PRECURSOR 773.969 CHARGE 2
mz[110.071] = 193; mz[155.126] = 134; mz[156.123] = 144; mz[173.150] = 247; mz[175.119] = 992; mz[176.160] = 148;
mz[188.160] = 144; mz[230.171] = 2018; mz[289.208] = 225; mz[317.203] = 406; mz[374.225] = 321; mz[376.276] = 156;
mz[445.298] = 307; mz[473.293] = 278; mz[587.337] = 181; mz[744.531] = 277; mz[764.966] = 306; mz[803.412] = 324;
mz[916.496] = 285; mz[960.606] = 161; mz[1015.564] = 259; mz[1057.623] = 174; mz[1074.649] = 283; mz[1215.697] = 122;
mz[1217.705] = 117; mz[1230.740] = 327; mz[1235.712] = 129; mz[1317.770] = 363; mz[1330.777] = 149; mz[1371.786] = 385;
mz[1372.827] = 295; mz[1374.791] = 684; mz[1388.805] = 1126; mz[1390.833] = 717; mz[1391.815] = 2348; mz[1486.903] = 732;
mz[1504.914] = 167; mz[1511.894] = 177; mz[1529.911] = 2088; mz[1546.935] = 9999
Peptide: [+229.1629]-SGVNSELVK[+229.1629]R
Estimated confidence: 0.99
Chemical formula: C61[13C]8H121N17[15N]2O20; Matched intensity: 62%; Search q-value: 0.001; Protein match: Protein DEK (DEK, P35659); Residues: 169-178; Protein's organism: Homo sapiens; Precursor neutral mass: 1545.923 Da
Marked peaks:
* 175.119 = y1
* 744.531 = y4
* 960.606 = y6
* 1074.649 = y7
* 1230.740 = y9
* 317.203 = b1
* 374.225 = b2
* 473.293 = b3
* 587.337 = b4
* 803.412 = b6
* 916.496 = b7
* 1015.564 = b8
* 1372.827 = b9
* 1057.623 = y7-17
* 289.208 = a1
* 445.298 = a3
* 764.966 = prec-18^2+
* 1546.935 = prec
* 230.171 = tag ion

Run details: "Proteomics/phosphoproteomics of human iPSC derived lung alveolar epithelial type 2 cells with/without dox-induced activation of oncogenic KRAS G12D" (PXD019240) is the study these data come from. The sample under study is from Homo sapiens. Enzyme: trypsin. Analysis was carried out on Q Exactive HF-X. The peak lists were processed by MaxQuant, which moves fragments of known charge to their 1+ m/z.